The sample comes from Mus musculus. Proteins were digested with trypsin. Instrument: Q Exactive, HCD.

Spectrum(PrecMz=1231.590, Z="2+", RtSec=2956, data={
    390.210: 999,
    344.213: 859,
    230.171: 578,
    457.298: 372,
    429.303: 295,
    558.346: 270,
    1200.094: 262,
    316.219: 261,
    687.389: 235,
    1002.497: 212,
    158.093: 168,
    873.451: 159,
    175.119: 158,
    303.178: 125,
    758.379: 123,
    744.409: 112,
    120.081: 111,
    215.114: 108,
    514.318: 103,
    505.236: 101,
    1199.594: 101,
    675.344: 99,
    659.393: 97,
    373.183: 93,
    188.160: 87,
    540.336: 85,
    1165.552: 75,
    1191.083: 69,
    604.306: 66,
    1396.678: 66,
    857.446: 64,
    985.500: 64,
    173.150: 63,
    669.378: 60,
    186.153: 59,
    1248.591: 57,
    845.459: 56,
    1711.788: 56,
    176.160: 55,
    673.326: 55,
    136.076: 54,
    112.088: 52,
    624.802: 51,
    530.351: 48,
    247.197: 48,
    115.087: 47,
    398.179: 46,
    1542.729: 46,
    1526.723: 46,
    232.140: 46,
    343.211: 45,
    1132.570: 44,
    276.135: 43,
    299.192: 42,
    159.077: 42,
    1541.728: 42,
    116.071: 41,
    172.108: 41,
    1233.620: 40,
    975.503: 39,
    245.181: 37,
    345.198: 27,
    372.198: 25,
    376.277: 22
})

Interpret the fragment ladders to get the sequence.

Taking the precursor at m/z 1231.590 with its charge of 2+, we get a neutral mass of 2461.165 Da.

Here is the y series, read from the C-terminus and starting from water plus a proton (19.018):
y1 175.119: +156.101 = R
y2 232.140: +57.021 = G
y3 303.178: +71.038 = A
y4 390.210: +87.032 = S
y5 505.236: +115.026 = maybe D
y6 604.306: +99.070 = V
y7 675.344: +71.038 = A
Last y ion to whole peptide (MH+): 1786.83 = a gap that this step does not resolve

Start at 1.007 (a proton) and follow the b series from the N-terminus:
b1 344.213: +343.206 = N with the terminal +229.16
b2 457.298: +113.085 = L/I
b3 558.346: +101.048 = T
b4 687.389: +129.043 = E
b5 744.409: +57.020 = G
b6 873.451: +129.042 = E
b7 1002.497: +129.046 = E
b8 1165.552: +163.055 = Y
b 1541.728: +376.176 = a gap that this step does not resolve

Between the cleavages of b 1541.728 and y 675.344, by the precursor mass: 246.11 = a gap that could be M(+15.99) + V

Partial sequence: (tmt)-NLTEGEEY<376.176><246.11>AV<115.026>SAGR. L stands for leucine or isoleucine, which have the same mass.

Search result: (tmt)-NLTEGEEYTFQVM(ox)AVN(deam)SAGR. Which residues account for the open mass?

- TFQ: calculated 376.175, observed 376.176
- VM(ox): calculated 246.104, observed 246.11
- N(deam): calculated 115.027, observed 115.026
Its calculated mass is 2461.163 Da, and the precursor gives 2461.165.

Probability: 99%
Assignments:
390.210 y4
344.213 b1
230.171 intact tag
457.298 b2
429.303 a2
558.346 b3
1200.094 prec-CH4SO 2+ 13C
316.219 a1
687.389 b4
1002.497 b7
158.093 y1-NH3
873.451 b6
175.119 y1
303.178 y3
758.379 y8-CH4SO
744.409 b5
120.081 imm(F)
215.114 y2-NH3
505.236 y5
1199.594 prec-CH4SO 2+
675.344 y7
659.393 a4
373.183 y4-NH3
540.336 b3-H2O
1165.552 b8
604.306 y6
1396.678 y13-CH4SO
857.446 y9-CH4SO
985.500 y10-CH4SO
669.378 b4-H2O
1248.591 b9-H2O
845.459 a6
1711.788 y16-CH4SO
136.076 imm(Y)
112.088 imm(R-NH3)
530.351 a3
1542.729 b11 13C
232.140 y2
1132.570 y11-CH4SO
276.135 internal FQ
159.077 internal SA
1541.728 b11
1233.620 y12-CH4SO
372.198 y4-H2O